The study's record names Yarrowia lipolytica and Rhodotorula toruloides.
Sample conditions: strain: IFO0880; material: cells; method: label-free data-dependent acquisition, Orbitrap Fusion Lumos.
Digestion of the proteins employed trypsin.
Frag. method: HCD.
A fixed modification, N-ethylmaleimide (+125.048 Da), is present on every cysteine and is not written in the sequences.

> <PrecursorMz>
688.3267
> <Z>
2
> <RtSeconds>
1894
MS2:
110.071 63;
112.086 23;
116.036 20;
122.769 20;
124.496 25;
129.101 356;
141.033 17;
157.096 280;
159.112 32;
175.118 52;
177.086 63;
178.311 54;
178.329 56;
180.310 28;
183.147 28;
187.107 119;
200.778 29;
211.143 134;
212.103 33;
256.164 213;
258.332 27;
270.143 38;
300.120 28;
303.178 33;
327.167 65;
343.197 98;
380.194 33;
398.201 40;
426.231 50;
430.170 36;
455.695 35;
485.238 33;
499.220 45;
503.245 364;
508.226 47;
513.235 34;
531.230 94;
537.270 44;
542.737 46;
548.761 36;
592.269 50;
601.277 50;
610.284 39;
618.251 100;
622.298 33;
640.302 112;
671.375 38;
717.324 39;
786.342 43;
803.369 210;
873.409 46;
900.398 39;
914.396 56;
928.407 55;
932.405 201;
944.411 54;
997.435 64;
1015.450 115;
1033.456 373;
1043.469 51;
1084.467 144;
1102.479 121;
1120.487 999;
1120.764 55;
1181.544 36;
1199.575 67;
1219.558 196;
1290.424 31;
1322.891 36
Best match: GVVSTEYHPAGTAS, probability 99%
Calculated mass: 1374.6416 Da | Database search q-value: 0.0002 | Termini: one end was not made by the enzyme
Peaks accounted for:
- y2 +AS, 177.086
- y6, 503.245
- y7 +H, 640.302
- y8 +Y, 803.369
- y9 +E, 932.405
- y10 +T, 1033.456
- y11 +S, 1120.487
- y12 +V, 1219.558
- y12++, 610.284
- b2 +GV, 157.096
- b3 +V, 256.164
- b4 +S, 343.197
- b8, 873.409
- b12, 1199.575
- y6-H2O, 485.238
- y7-H2O, 622.298
- y9-H2O, 914.396
- y10-H2O, 1015.450
- y10-H2O++, 508.226
- y11-H2O, 1102.479
- y12-H2O++, 601.277
- b5-H2O, 426.231
- b12-H2O, 1181.544
- a2, 129.101
- internal-VS-CO, 159.112
- internal-VS, 187.107
- internal-PAGT, 327.167
- internal-PAGTA, 398.201
- internal-EYH, 430.170
- imm(H), 110.071